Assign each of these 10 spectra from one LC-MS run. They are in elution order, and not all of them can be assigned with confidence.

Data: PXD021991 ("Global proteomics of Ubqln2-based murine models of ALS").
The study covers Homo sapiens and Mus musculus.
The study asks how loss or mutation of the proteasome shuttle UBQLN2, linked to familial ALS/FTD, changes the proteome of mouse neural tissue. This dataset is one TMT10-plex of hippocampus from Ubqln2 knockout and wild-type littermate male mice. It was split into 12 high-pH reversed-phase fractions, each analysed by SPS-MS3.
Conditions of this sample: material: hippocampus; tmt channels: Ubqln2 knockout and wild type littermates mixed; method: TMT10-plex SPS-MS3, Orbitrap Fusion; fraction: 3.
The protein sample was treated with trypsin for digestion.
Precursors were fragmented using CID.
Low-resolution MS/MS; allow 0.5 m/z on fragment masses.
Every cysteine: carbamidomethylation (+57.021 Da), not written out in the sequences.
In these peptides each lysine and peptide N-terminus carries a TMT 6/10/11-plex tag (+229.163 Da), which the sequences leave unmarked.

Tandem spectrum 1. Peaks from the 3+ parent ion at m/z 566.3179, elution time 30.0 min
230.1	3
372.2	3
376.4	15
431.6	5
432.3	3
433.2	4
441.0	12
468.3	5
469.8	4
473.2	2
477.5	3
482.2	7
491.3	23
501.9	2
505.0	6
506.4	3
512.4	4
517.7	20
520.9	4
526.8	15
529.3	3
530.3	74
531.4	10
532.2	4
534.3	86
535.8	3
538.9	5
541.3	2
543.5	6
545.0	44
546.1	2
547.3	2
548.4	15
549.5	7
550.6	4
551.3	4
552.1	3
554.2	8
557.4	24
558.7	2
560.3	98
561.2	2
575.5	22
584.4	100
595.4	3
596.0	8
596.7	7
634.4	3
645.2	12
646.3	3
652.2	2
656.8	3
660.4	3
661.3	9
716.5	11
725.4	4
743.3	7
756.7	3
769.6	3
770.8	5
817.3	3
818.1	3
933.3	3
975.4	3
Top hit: QINASHTADPGK
ID confidence: 99%
Labelled peaks:
- y(1), 376.4
- y(2), 433.2
- y(3), 530.3
- y(4), 645.2
- y(5), 716.5
- b(5), 743.3
- b(6)(2+), 441.0
- b(7)(2+), 491.3
- b(8)(2+), 526.8
- b(9)(2+), 584.4
- b(5)-H2O, 725.4
- b(8)-H2O(2+), 517.7
- b(9)-H2O(2+), 575.5
- b(11)(2+) or y(11)-H2O(2+), 661.3
- precursor-H2O(3+), 560.3
- y(3) 13C, 531.4
- y(4) 13C, 646.3

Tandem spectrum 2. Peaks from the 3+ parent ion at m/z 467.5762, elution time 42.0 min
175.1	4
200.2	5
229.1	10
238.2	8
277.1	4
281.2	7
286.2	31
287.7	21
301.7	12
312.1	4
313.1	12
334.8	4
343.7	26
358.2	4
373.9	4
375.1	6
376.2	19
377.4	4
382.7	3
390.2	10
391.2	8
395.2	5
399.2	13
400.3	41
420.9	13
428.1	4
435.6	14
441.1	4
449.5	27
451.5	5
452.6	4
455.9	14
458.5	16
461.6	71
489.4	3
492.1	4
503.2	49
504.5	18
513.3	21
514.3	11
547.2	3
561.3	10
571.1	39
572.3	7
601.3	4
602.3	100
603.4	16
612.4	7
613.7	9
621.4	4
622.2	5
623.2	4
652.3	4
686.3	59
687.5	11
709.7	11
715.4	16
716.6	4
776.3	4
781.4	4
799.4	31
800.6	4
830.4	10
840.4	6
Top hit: CLVLDGDSHR
ID confidence: 99%
Labelled peaks:
- y(1), 175.1
- y(2), 312.1
- y(3), 399.2
- y(4), 514.3
- y(5), 571.1
- y(5)(2+), 286.2
- y(6), 686.3
- y(6)(2+), 343.7
- y(7), 799.4
- y(7)(2+), 400.3
- b(1), 390.2
- b(2), 503.2
- b(3), 602.3
- b(4), 715.4
- b(5), 830.4
- b(9)(2+), 613.7
- y(7)-H2O, 781.4
- precursor-H2O(3+), 461.6
- y(5) 13C, 572.3
- b(3) 13C, 603.4
- b(4) 13C, 716.6

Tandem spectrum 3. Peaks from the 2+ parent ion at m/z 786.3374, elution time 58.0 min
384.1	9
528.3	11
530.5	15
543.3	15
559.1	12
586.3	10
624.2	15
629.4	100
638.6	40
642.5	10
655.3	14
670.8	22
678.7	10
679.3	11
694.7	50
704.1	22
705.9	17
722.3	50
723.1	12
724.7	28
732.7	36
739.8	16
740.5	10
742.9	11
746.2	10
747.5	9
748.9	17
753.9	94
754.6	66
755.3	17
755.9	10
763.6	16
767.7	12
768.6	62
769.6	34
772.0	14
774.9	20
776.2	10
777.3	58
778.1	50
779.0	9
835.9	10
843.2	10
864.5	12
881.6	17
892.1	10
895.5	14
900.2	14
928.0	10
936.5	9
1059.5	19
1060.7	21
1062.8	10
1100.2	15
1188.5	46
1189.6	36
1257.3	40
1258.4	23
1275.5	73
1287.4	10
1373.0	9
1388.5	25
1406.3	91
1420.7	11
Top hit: EIAEEEEESMM[+15.9949]
ID confidence: 98%
Labelled peaks:
- y(3), 384.1
- y(7), 900.2
- y(9), 1100.2
- b(3), 543.3
- b(7), 1059.5
- b(8), 1188.5
- b(9), 1275.5
- y(5)-H2O, 624.2
- b(10)-H2O, 1388.5
- precursor-H2O(2+), 777.3
- b(8) 13C, 1189.6

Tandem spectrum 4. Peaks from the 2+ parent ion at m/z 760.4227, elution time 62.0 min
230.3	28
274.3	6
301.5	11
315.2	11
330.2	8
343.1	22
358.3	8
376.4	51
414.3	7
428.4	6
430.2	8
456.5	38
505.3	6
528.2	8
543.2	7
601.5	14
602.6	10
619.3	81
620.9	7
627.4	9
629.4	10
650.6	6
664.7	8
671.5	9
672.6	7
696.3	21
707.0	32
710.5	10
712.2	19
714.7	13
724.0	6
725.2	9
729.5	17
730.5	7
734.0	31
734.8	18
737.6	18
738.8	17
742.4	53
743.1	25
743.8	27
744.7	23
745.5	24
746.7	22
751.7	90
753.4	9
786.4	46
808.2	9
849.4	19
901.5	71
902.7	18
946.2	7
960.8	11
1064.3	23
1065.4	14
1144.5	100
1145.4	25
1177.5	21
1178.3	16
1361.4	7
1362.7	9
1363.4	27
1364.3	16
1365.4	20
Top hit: LLSQDDQDK
ID confidence: 99%
Labelled peaks:
- y(1), 376.4
- y(3), 619.3
- y(4), 734.0
- y(5), 849.4
- y(7), 1064.3
- y(8), 1177.5
- b(1), 343.1
- b(2), 456.5
- b(3), 543.2
- b(4), 671.5
- b(5), 786.4
- b(6), 901.5
- b(8), 1144.5
- y(1)-H2O, 358.3
- a(1), 315.2
- a(2), 428.4
- precursor-H2O(2+), 751.7
- y(7) 13C, 1065.4
- b(8) 13C, 1145.4
- y(8) 13C, 1178.3

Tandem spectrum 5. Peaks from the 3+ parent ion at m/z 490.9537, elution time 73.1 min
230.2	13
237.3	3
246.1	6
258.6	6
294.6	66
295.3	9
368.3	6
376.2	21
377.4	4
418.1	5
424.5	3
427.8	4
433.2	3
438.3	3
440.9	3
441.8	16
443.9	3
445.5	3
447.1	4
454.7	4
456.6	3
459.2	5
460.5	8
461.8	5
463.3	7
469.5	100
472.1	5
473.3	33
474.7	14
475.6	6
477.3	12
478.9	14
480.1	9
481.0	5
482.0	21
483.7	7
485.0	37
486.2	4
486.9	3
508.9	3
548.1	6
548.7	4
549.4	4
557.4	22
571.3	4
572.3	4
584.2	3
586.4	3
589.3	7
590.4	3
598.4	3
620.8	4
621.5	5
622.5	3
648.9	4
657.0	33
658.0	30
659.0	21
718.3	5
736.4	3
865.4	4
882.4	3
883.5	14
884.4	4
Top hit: RSDFFVNK
ID confidence: 95%
Labelled peaks:
- y(1), 376.2
- y(3), 589.3
- y(4), 736.4
- y(5), 883.5
- b(2), 473.3
- b(3)(2+), 294.6
- b(5), 882.4
- b(5)(2+), 441.8
- precursor-H2O(3+), 485.0
- y(1) 13C, 377.4
- y(3) 13C, 590.4
- y(5) 13C, 884.4

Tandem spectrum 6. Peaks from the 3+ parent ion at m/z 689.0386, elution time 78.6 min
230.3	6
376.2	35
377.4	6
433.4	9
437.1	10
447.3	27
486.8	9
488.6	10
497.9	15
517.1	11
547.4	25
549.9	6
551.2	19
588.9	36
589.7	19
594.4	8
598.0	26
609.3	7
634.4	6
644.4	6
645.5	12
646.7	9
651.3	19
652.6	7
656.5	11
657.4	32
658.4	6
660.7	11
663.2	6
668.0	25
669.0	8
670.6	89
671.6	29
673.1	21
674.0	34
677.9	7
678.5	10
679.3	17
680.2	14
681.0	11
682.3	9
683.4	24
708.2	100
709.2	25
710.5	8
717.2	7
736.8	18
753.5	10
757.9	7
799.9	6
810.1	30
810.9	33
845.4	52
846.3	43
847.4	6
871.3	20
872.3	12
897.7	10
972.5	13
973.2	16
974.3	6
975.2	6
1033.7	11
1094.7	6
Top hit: HLAPGGTMVTYGGM[+15.9949]AK
ID confidence: 99%
Labelled peaks:
- y(1), 376.2
- y(2), 447.3
- y(4), 651.3
- y(5), 708.2
- y(6), 871.3
- y(7), 972.5
- y(7)(2+), 486.8
- y(13)(2+), 757.9
- b(3), 551.2
- b(8)(2+), 497.9
- b(9)(2+), 547.4
- b(10)(2+), 598.0
- b(11)(2+), 679.3
- b(13)(2+), 736.8
- b(14)(2+), 810.1
- b(8)-H2O(2+), 488.6
- b(10)-H2O(2+), 588.9
- b(15)(2+) or b(7)-H2O, 845.4
- y(6) 13C, 872.3

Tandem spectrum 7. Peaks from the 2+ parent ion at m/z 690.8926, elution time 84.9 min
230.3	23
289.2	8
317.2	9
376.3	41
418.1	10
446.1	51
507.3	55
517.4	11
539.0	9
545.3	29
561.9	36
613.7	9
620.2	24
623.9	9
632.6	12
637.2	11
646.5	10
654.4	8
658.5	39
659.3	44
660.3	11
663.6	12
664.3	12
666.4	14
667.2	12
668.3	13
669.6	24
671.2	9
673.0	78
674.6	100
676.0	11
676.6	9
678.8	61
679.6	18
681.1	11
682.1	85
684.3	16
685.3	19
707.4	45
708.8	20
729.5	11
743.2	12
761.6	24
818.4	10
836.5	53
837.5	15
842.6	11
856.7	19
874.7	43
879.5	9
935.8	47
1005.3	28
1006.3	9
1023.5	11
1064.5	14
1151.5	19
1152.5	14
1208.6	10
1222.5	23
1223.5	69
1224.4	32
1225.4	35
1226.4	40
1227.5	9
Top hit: SEVESLMK
ID confidence: 99%
Labelled peaks:
- y(1), 376.3
- y(2), 507.3
- y(3), 620.2
- y(4), 707.4
- y(5), 836.5
- y(6), 935.8
- y(7), 1064.5
- b(1), 317.2
- b(2), 446.1
- b(3), 545.3
- b(6), 874.7
- b(7), 1005.3
- y(5)-H2O, 818.4
- a(1), 289.2
- a(2), 418.1
- a(3), 517.4
- precursor-H2O(2+), 682.1
- y(5) 13C, 837.5
- b(7) 13C, 1006.3

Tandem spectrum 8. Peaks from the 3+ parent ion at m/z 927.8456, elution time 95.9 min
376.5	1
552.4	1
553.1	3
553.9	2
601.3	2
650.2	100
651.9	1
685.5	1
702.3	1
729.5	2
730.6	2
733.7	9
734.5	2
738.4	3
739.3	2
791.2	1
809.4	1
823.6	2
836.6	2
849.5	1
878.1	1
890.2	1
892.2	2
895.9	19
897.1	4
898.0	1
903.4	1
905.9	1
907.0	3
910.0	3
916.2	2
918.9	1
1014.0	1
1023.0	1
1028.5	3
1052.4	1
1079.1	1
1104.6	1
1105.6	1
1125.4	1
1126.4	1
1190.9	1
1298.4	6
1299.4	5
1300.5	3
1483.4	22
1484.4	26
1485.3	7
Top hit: GPVAGTGASTPEGTAPPPPTAPAPPK
ID confidence: 90%
Labelled peaks:
- y(5), 738.4
- y(11), 1298.4
- y(11)(2+), 650.2
- b(10), 1028.5
- b(15), 1483.4
- b(15)-H2O(2+) or b(15)-NH3(2+), 733.7
- y(5) 13C, 739.3
- y(11) 13C, 1299.4

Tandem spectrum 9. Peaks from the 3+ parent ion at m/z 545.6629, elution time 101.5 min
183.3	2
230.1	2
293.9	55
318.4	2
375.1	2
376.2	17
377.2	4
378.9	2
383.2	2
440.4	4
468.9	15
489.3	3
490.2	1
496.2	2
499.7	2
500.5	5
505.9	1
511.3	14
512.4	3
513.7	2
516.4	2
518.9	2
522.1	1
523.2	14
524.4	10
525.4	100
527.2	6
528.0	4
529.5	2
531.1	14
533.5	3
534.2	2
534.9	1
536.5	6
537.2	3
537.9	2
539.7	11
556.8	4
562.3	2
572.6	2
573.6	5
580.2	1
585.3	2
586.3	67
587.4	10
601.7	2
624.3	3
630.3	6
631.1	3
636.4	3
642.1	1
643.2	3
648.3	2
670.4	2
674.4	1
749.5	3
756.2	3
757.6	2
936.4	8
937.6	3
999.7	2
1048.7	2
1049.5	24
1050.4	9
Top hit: M[+15.9949]GPPPPGGLPIK
ID confidence: 98%
Labelled peaks:
- y(1), 376.2
- y(2), 489.3
- y(3), 586.3
- y(3)(2+), 293.9
- b(3), 531.1
- b(7)(2+), 440.4
- b(8), 936.4
- b(8)(2+), 468.9
- b(9), 1049.5
- b(9)(2+), 525.4
- b(10)(2+), 573.6
- precursor-H2O(3+), 539.7
- y(2) 13C, 490.2
- y(3) 13C, 587.4
- b(8) 13C, 937.6
- b(9) 13C, 1050.4

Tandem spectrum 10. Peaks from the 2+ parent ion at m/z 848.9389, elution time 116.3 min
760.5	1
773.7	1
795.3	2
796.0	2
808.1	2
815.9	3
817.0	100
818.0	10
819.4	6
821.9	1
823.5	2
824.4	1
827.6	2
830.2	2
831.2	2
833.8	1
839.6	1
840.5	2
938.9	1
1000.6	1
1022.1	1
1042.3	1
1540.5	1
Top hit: AWNGM[+15.9949]VGELVYGR
ID confidence: 60%
Labelled peaks: -